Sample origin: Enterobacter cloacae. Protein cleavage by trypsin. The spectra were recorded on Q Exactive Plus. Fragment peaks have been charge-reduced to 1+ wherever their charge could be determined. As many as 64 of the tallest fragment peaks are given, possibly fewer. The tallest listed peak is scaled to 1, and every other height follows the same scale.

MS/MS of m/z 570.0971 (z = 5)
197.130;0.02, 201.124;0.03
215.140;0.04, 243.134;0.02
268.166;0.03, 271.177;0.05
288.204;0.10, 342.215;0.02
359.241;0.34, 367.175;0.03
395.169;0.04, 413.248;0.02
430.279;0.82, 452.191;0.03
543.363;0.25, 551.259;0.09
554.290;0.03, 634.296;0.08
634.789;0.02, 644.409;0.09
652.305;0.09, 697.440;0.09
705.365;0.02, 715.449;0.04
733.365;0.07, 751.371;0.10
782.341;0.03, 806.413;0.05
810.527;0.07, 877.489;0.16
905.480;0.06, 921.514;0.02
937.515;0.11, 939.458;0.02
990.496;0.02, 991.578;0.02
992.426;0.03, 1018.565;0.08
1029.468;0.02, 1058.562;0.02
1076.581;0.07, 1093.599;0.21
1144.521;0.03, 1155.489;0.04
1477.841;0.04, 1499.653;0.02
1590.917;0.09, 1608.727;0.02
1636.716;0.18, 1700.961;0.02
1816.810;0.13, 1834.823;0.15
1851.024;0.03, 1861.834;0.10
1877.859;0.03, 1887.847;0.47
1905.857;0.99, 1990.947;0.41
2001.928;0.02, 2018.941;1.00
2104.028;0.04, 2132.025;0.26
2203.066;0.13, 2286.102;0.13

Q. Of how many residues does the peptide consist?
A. The peptide is 27 residues long.

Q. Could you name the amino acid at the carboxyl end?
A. It is arginine (R).

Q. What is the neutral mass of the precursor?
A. 2845.449 Da; that is (m/z − 1.00728) times 5.

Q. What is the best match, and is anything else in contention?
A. GEAHGVTVYDDFAHHPTAILATLAALR
Estimated confidence: 99%
Other candidates: none

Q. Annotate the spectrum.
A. {"197.13": "int(TL-H2O)", "201.12": "int(VT)", "215.14": "int(TL)", "271.18": "y2-NH3", "288.20": "y2", "342.22": "y3-NH3", "359.24": "y3", "367.18": "a4", "395.17": "b4", "413.25": "y4-NH3", "430.28": "y4", "452.19": "b5", "543.36": "y5", "551.26": "b6", "634.30": "b7-H2O", "644.41": "y6", "652.31": "b7", "697.44": "y7-H2O", "715.45": "y7", "733.37": "b8-H2O", "751.37": "b8", "810.53": "y8-H2O", "1029.47": "b10", "1499.65": "b14", "1608.73": "a15", "1636.72": "b15", "1816.81": "b17-H2O", "1834.82": "b17", "1877.86": "a18", "1887.85": "b18-H2O", "1905.86": "b18", "1990.95": "a19", "2018.94": "b19", "2104.03": "a20", "2132.03": "b20", "2203.07": "b21", "2286.10": "b22-H2O"}

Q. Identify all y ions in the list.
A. y2, y3, y4, y5, y6 and y7.

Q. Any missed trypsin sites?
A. The peptide contains none.

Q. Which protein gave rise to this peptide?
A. UDP-N-acetylmuramate--L-alanyl-gamma-D-glutamyl-meso-2,6-diaminoheptandioate ligase (mpl, A0AB37VIE5), residues 319 to 345; number of other genes with the same peptide: 1.